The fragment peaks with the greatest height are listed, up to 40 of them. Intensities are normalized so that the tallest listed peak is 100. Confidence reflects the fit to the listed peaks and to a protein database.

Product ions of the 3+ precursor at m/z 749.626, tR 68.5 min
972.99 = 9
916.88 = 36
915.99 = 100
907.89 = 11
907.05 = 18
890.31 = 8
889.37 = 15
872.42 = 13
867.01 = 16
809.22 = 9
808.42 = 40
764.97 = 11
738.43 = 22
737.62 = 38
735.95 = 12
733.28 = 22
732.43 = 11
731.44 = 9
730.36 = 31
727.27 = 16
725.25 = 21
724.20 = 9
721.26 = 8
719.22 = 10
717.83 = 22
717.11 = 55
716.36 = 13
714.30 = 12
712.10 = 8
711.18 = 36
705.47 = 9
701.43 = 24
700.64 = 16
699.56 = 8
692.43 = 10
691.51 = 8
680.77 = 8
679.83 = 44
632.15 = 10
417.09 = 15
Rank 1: GDMISQSGLS(+79.97)NS(+79.97)TESLDSMK (prob. 0.20); alternatively GDMISQSGLSNSTES(+79.97)LDS(+79.97)MK (prob. 0.20); alternatively GDMISQSGLS(+79.97)NST(+79.97)ESLDSMK (prob. 0.15); alternatively GDMISQSGLS(+79.97)NSTESLDS(+79.97)MK (prob. 0.10)
Localization is not certain.
Interpreted peaks (top candidate):
ion	m/z
y11²⁺	679.83
y13²⁺	764.97
y14²⁺	808.42
y15²⁺	872.42
y16²⁺	915.99
b4	417.09
b6	632.15
b7	719.22
b9	889.37
y16-H3PO4²⁺	867.01
parent-H3PO4³⁺	717.11
b9 iso1	890.31

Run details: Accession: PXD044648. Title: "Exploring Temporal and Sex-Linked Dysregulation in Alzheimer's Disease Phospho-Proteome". Origin (species): Mus musculus. Hippocampus lysed in 2% SDS with protease/phosphatase inhibitors, FASP digestion with LysC/trypsin, C18 desalting, TiO2 phosphopeptide enrichment; 300 ng injected, randomized; NanoAcquity UPLC with Orbitrap Elite LC-MS/MS. Conditions of this sample: material: hippocampus; time: 9 months of age; extract: TiO2-enriched phosphopeptides. Digest: trypsin. Spectra were recorded on LTQ Orbitrap Elite using CID fragmentation. Low-resolution MS/MS; allow 0.5 m/z on fragment masses.